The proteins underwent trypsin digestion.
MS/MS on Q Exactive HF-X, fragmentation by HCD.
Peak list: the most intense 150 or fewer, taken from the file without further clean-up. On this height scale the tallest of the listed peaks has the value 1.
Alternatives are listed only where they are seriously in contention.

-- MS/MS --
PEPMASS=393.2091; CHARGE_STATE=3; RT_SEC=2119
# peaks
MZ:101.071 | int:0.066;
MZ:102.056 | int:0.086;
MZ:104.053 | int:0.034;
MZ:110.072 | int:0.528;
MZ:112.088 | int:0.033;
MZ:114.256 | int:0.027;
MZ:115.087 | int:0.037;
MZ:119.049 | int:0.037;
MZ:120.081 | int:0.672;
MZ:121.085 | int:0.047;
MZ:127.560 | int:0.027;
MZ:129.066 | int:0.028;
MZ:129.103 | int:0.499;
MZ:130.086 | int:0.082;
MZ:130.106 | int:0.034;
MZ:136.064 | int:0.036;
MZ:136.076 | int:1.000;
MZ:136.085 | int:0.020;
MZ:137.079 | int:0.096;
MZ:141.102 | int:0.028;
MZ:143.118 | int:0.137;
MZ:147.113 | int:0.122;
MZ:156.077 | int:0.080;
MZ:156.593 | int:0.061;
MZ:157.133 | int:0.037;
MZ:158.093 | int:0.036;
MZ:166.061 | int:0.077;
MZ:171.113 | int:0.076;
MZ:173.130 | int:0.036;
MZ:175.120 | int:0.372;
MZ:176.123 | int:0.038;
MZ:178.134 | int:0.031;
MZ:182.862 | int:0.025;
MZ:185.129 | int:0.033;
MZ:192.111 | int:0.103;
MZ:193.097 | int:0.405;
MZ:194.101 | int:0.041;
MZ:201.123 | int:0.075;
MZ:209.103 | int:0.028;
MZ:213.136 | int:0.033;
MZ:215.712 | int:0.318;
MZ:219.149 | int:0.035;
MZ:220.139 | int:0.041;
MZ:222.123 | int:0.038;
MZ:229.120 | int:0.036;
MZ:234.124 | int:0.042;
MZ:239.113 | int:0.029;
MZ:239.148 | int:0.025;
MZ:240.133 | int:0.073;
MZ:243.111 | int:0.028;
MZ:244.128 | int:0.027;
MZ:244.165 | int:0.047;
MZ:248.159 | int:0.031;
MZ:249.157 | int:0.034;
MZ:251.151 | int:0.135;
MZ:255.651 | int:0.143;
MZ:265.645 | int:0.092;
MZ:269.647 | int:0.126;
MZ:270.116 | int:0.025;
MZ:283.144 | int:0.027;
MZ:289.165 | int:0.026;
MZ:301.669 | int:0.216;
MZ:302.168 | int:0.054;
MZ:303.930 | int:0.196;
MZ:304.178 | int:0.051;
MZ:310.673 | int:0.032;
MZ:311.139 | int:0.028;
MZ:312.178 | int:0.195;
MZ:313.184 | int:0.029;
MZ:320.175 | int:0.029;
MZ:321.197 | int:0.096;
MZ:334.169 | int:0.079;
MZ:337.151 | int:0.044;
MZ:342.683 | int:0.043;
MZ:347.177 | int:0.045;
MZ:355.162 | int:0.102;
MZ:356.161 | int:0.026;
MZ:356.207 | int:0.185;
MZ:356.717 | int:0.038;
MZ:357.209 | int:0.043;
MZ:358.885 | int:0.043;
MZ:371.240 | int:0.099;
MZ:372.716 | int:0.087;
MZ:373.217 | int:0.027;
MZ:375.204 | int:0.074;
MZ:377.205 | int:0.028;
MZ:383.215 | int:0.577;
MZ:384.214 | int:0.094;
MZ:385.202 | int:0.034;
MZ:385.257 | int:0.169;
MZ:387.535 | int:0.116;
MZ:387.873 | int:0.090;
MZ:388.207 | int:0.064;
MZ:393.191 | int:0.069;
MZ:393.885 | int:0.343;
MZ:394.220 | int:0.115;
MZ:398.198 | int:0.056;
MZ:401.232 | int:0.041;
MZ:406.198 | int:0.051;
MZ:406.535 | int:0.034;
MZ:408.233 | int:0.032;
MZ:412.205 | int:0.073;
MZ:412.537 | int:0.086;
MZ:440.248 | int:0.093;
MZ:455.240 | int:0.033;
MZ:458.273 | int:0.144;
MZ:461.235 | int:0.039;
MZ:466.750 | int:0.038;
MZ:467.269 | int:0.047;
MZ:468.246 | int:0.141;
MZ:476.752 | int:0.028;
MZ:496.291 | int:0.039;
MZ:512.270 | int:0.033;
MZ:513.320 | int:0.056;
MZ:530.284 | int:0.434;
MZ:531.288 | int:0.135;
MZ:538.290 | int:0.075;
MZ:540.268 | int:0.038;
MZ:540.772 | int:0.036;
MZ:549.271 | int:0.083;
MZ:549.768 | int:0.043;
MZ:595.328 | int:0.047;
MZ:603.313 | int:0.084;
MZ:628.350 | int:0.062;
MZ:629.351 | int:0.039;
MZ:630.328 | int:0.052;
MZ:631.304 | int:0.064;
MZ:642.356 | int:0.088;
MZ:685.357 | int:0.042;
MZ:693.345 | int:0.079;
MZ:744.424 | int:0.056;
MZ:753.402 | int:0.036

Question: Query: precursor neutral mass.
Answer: Neutral mass = 3 × (m/z − 1.00728) = 1176.605 Da.

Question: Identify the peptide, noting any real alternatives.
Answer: QKDIYFAHR
Confidence: 0.99

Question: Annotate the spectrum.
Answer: [(101.07, "a1"), (110.07, "immonium H"), (112.09, "immonium R-17"), (120.08, "immonium F"), (121.09, "immonium F M+1"), (136.08, "immonium Y"), (137.08, "immonium Y M+1"), (156.59, "y2^2"), (158.09, "y1-17"), (175.12, "y1"), (176.12, "y1 M+1"), (192.11, "y3^2"), (201.12, "DI-28 internal"), (209.10, "AH internal"), (229.12, "DI internal"), (239.15, "b2-18"), (240.13, "b2-17"), (244.13, "KD internal"), (265.65, "y4^2"), (283.14, "YF-28 internal"), (311.14, "YF internal"), (312.18, "y2"), (313.18, "y2 M+1"), (347.18, "y5^2"), (355.16, "b3-17"), (383.22, "y3"), (387.54, "prec-17^3"), (387.87, "prec-17^3 M+1"), (388.21, "prec-17^3 M+2"), (461.24, "y7^2"), (468.25, "b4-17"), (512.27, "y4-18"), (530.28, "y4"), (531.29, "y4 M+1"), (630.33, "b5-18"), (631.30, "b5-17"), (693.35, "y5")]

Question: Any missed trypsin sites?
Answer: Cleavage did not occur after K2; the total is 1.

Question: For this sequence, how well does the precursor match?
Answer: Calculation gives m/z 393.2086, hence an error of +1.3 ppm.